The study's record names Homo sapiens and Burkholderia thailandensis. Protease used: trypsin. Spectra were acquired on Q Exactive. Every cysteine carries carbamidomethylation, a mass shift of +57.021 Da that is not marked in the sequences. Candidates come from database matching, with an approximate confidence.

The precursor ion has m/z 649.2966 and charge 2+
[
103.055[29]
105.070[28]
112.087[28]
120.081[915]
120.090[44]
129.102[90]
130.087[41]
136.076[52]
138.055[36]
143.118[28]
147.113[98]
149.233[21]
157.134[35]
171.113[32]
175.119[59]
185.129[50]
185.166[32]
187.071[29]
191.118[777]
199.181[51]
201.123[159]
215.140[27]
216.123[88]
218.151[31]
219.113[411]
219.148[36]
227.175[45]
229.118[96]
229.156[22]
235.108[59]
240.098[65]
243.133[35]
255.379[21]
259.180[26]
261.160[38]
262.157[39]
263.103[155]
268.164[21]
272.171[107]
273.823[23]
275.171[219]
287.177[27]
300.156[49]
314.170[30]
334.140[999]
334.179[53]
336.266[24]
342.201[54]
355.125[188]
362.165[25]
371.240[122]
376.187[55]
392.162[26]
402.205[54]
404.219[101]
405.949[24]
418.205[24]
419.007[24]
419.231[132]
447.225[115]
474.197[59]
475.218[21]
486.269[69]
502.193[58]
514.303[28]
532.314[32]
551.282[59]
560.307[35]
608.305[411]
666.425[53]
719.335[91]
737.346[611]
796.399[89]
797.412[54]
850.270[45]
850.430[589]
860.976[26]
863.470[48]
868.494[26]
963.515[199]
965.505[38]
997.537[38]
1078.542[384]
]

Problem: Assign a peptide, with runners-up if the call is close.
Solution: [Gln->pyro-Glu]-QQDFFYDVPR
Estimated confidence: 0.99

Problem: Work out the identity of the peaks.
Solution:
- 112.087: immonium R-17
- 120.081: immonium F
- 136.076: immonium Y
- 175.119: y1
- 240.098: b2
- 272.171: y2
- 355.125: b3
- 371.240: y3
- 474.197: a4
- 486.269: y4
- 502.193: b4
- 796.399: y6

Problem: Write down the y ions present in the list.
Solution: y1, y2, y3, y4 and y6.

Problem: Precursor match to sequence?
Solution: The error is +0.9 ppm relative to the theoretical m/z of 649.2960.

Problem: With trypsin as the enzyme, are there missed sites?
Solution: No, none.